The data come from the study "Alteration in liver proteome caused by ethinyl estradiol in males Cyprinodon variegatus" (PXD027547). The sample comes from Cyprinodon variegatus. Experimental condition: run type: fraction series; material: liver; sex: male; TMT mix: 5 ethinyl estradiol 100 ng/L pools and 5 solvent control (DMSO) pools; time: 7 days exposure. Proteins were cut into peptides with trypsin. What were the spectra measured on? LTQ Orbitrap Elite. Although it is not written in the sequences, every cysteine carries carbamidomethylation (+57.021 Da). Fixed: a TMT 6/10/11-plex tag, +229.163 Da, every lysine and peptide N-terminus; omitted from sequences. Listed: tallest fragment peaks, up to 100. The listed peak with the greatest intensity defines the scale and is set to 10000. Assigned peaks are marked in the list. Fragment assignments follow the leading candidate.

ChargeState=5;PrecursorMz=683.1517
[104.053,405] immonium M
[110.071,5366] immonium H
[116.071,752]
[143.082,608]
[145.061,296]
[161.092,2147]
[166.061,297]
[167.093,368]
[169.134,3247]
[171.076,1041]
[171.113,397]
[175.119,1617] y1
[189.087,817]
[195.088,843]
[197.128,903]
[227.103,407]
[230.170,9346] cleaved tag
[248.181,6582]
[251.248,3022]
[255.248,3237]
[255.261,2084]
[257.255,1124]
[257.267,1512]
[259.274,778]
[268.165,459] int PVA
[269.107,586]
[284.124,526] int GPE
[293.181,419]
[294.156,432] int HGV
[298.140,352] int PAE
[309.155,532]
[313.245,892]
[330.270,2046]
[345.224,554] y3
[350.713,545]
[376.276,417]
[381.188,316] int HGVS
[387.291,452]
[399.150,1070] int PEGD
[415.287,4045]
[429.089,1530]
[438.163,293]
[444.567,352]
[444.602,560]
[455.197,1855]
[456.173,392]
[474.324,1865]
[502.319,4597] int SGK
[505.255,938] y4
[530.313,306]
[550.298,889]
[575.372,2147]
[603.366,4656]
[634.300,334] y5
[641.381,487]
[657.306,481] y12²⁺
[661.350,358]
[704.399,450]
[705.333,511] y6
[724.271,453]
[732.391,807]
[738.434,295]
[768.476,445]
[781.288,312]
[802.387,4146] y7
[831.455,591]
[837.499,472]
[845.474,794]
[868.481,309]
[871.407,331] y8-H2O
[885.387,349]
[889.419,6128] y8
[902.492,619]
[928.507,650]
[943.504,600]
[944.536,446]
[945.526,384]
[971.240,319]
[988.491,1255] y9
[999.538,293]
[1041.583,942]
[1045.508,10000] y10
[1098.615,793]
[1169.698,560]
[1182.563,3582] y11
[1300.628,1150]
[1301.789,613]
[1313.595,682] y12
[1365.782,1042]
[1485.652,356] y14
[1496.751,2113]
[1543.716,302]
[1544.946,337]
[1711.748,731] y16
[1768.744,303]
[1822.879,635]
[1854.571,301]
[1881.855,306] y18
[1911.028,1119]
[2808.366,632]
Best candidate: TSGKPVAASLCIGPEGDMHGVSPAECAVR, 99%
Mass error: +2.1 ppm
Matched intensity: 42%
Cleavages seen: 14 of 28